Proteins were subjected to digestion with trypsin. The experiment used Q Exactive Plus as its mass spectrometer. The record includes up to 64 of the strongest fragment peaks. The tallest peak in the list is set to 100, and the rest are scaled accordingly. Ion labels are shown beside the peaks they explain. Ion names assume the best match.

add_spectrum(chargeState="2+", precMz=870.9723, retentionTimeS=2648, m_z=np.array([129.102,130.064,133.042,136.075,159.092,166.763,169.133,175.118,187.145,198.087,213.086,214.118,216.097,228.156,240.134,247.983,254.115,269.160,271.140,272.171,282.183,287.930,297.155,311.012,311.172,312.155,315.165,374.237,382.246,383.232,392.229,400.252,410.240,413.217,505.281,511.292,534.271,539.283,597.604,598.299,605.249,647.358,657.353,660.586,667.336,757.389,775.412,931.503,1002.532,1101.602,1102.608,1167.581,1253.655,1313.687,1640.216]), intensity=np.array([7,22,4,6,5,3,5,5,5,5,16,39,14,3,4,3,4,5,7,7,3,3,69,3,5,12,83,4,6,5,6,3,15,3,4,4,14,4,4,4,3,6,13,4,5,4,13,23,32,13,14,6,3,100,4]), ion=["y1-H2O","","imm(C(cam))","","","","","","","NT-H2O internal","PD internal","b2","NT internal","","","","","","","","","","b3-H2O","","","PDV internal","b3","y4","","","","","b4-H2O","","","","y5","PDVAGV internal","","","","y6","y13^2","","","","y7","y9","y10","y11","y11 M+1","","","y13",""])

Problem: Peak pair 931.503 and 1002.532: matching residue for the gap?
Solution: That is a gap of 71.029, so it matches alanine (A) (residue mass 71.037).

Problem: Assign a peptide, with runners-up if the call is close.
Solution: VNTLPDVAGVQLC(cam)GAVK
Confidence: 99%

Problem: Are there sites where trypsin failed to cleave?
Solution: Missed cleavages: none.

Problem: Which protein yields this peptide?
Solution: Glycerol-3-phosphate dehydrogenase [NAD(+)] (TGGT1_307570, S7UGS8), residues 660 to 676.

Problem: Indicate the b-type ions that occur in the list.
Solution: b2 and b3.

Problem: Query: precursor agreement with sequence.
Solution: Referenced to the computed m/z of 870.9693, the error is +3.5 ppm.